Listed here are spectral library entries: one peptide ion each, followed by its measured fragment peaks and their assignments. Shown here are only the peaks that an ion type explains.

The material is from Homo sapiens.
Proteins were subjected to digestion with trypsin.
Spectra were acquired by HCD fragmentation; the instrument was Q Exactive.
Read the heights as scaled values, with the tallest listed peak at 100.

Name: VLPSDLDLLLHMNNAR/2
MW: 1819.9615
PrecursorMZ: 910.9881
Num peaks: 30
157.10 6 PS-CO internal
175.12 18 y1
185.09 10 PS internal
185.16 28 a2
201.12 6 DL-CO internal
213.16 10 b2
229.12 7 DL internal
282.11 12 PSD-H2O internal
300.12 43 PSD internal
413.20 21 LPSD internal
474.24 18 y4
528.23 49 PSDLD internal
605.28 34 y5
641.32 19 PSDLDL internal
655.36 6 y11++
712.88 5 y12++
742.34 89 y6
756.38 11 y13++
804.91 100 y14++
853.46 6 b8
855.43 88 y7
861.45 9 y15++
968.51 46 y8
1081.60 36 y9
1196.62 37 y10
1309.69 13 y11
1424.73 7 y12
1511.77 9 y13
1591.78 8 y14-NH3
1608.81 34 y14
Match confidence: high, 99%